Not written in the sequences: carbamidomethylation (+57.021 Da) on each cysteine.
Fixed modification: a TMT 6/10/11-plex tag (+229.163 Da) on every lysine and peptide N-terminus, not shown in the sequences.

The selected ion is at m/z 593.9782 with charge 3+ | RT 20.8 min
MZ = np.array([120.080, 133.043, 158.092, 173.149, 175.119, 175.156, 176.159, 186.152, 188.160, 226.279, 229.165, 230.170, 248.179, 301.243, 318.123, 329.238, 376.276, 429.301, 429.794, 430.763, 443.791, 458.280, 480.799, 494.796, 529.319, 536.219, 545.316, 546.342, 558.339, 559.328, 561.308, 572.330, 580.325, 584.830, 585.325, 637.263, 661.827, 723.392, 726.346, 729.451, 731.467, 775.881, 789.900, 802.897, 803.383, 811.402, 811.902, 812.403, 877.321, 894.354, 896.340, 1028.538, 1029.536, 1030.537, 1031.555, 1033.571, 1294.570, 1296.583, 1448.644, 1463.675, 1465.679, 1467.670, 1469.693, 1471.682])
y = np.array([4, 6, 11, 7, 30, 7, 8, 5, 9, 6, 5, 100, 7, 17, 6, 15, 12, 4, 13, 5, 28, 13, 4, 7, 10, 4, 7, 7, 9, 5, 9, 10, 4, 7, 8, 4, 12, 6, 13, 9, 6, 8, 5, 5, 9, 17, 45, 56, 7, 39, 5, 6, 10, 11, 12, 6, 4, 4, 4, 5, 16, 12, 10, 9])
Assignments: 133.04 imm. C(cam); 158.09 y1-NH3; 175.12 y1; 230.17 whole tag; 301.24 a1; 318.12 y2-NH3; 329.24 b1; 443.79 b4 2+; 458.28 b2; 529.32 b3; 536.22 y4; 572.33 b6 2+; 661.83 y9 2+; 723.39 b9 2+; 726.35 y10 2+; 877.32 y7-NH3; 894.35 y7
Best hit: VEAKPCTSNCR (prob. 0.99)
Monoisotopic mass: 1778.9173 Da
Matched intensity: 43%
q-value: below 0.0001
Precursor neutral mass: 1778.913 Da

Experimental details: Biological source: Homo sapiens. Sample details: strain: SaOS-2; material: osteosarcoma cells; tmt mix: MST4 overexpression and empty vector control, three replicates each. The proteins were cleaved with trypsin. Mass spectrometer: Orbitrap Fusion. Fragmentation method: HCD.